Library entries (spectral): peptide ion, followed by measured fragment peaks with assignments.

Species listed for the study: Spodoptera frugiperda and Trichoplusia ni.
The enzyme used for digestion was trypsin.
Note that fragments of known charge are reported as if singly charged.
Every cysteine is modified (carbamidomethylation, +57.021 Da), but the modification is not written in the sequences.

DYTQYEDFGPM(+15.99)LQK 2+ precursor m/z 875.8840
122.231;0.06
127.140;0.05
136.076;0.08 = Imm-Y
147.391;0.18
147.413;0.36
147.425;0.07
150.075;0.06
178.194;0.09
178.247;0.07
195.079;0.07
230.113;0.32 = internal TQ
251.104;1.00 = a2
279.099;0.50 = b2
362.135;0.12 = b3-H2O
379.162;0.10
380.145;0.09 = b3
490.193;0.11 = b4-H2O
494.205;0.08
568.349;0.10 = y5-CH4SO
625.367;0.09 = y6-CH4SO
632.340;0.12 = y5
689.370;0.46 = y6
722.142;0.10
772.440;0.13 = y7-CH4SO
815.336;0.09
836.430;0.15 = y7
859.450;0.15
951.461;0.27 = y8
1016.514;0.15
1080.495;0.34 = y9
1179.567;0.49 = y10-CH4SO
1243.584;0.14 = y10
1244.564;0.15
1530.130;0.08
Estimated probability: 0.99

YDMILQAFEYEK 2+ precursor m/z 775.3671
120.081;0.29 = Imm-F
129.103;0.04 = y1-H2O
136.076;0.38 = Imm-Y
147.113;0.15 = y1
175.120;0.04
178.236;0.23
217.137;0.07 = internal MI-CO
225.630;0.04
233.093;0.09
242.150;0.06 = internal LQ
245.131;0.04 = internal MI
251.103;0.23 = a2
258.144;0.05 = y2-H2O
276.153;0.05 = y2
277.118;0.05 = internal FE
279.098;1.00 = b2
313.186;0.06 = internal LQA
360.162;0.06 = internal DMI
361.200;0.20
410.139;0.52 = b3
439.221;0.22 = y3
495.230;0.05 = a4
523.227;0.06 = b4
568.261;0.16 = y4
688.351;0.41
715.332;0.21 = y5
724.346;0.06
786.370;0.44 = y6
871.410;0.10
897.404;0.21 = y7-NH3
914.426;0.32 = y7
1027.508;0.93 = y8
1100.474;0.08
1101.495;0.06
1140.601;0.11 = y9
1214.525;0.08
1386.648;0.06 = y11
Estimated probability: 0.99

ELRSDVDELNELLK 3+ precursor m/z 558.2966
129.102;0.11 = y1-H2O
130.086;0.11 = y1-NH3
147.113;0.26 = y1
155.082;0.54
199.181;0.10 = internal LL-CO
227.176;0.16 = internal LL
230.113;0.12
240.172;0.09
244.095;0.09 = internal NE
245.076;0.10 = internal DE
260.196;0.10 = y2
262.140;0.24
268.166;0.18
357.177;0.19 = internal ELN
361.207;0.11
397.208;0.19
475.252;0.22
502.327;0.09 = y4
528.250;0.12
583.282;0.60 = b5-H2O
588.338;0.17
601.296;0.46 = b5
616.368;0.58 = y5
641.330;0.09
654.355;0.09
682.352;0.27 = b6-H2O
700.363;0.24 = b6
719.379;0.40
729.452;0.44 = y6
738.352;0.08
797.379;0.24 = b7-H2O
815.388;0.48 = b7
848.421;0.67
858.500;0.22 = y7
926.424;0.19 = b8-H2O
944.434;0.59 = b8
961.504;0.34
973.520;0.26 = y8
1018.525;1.00
1115.567;0.99
Estimated probability: 0.99

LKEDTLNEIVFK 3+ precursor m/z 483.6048
120.081;0.15 = Imm-F
129.103;0.45 = y1-H2O
130.086;0.12 = y1-NH3
147.113;0.33 = y1
199.181;0.15
219.150;0.13
242.186;0.09 = b2
243.134;0.09 = internal EI
244.094;0.25 = internal NE
272.172;0.09
294.182;0.89 = y2
327.694;0.10
336.702;0.10
340.152;0.09
346.127;0.09 = internal EDT
357.179;0.41 = internal LNE
393.251;0.72 = y3
474.221;0.14 = internal KEDT
486.257;0.11 = b4
502.211;0.17
506.338;0.36 = y4
513.312;0.14
569.293;0.37 = b5-H2O
587.306;0.52 = b5
617.366;0.09 = y5-H2O
628.349;0.08
631.398;0.09
635.376;0.38 = y5
669.389;0.50
698.473;0.08
700.390;0.15 = b6
712.376;0.09
722.421;0.23
725.399;0.12
726.465;0.08
732.393;0.24 = y6-NH3
749.419;1.00 = y6
921.519;0.12
943.481;0.11 = b8
1224.688;0.71
Estimated probability: 0.99